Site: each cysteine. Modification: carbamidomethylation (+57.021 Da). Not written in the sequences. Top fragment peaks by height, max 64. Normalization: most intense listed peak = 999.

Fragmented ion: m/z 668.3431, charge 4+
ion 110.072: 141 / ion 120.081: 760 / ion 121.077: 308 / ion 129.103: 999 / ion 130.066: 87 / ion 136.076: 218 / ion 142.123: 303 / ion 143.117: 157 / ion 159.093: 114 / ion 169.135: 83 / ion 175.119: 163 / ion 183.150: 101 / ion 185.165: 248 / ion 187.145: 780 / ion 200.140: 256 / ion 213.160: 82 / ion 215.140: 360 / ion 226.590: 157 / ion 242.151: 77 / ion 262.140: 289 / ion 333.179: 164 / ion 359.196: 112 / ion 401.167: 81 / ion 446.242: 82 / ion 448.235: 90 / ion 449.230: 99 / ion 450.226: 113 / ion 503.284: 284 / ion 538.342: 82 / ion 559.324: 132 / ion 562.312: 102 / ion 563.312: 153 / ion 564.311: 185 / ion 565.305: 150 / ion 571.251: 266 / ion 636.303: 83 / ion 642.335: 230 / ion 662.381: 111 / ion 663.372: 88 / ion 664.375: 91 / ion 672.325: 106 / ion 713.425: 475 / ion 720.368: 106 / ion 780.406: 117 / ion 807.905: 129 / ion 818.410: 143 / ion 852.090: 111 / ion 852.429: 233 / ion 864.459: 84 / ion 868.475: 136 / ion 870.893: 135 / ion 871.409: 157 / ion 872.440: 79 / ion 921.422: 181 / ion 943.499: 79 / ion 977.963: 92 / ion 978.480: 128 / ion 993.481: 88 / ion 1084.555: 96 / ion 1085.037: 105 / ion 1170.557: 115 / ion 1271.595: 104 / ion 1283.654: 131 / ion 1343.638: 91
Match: VFQQALQGAIGTLN[Deamidated]SCLSNELHLR
Confidence in the match: 55%
Precursor neutral mass: 2669.343 Da
Fragment assignments:
F immonium: 120.081
y_1: 175.119
H immonium: 110.072
y_7: 868.475
y_14++: 807.905
y_11++: 672.325
y_20++: 1084.555
y_11: 1343.638
y_4: 538.342
b_9: 943.499

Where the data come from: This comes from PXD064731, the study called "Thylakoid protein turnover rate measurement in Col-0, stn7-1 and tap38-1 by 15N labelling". Sample from Arabidopsis thaliana. The sample: strain: Col-0; genotype: wild type; treatment: 15N metabolic labelling. The digestion used trypsin. The instrument was Orbitrap Exploris 240, and the fragmentation method was HCD.